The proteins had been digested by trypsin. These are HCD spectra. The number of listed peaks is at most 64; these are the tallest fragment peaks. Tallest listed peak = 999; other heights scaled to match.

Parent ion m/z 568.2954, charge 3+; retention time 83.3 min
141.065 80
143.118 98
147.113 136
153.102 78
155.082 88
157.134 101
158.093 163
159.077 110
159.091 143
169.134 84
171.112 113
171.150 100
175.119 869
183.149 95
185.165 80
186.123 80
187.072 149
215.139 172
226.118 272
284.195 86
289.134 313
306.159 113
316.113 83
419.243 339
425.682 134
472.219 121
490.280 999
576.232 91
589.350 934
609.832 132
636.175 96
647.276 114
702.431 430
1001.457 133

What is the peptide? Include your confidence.
- NKNDLTGEEIVALMR [0.99]

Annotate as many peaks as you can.
490.280 y4; 589.350 y5; 175.119 y1; 702.431 y6; 419.243 y3; 289.134 y2-NH3; 226.118 b2-NH3; 215.139 LT internal; 158.093 y1-NH3; 187.072 GE internal; 1001.457 b9; 472.219 b4; 306.159 y2; 171.112 VA internal; 159.077 TG internal; 143.118 VA-CO internal; 284.195 IVA internal; 316.113 GEE internal; 141.065 TG-H2O internal

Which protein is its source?
Caspase-3 (K9KC06), residues 87 to 101 (other genes whose proteins hold it: 1).

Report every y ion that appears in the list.
y1, y2, y3, y4, y5 and y6.

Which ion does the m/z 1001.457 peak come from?
m/z 1001.457 is identified as b9, representing the first 9 residues (NKNDLTGEE), charge 1+.

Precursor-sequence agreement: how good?
By calculation the m/z is 568.2979, which means an error of -4.5 ppm.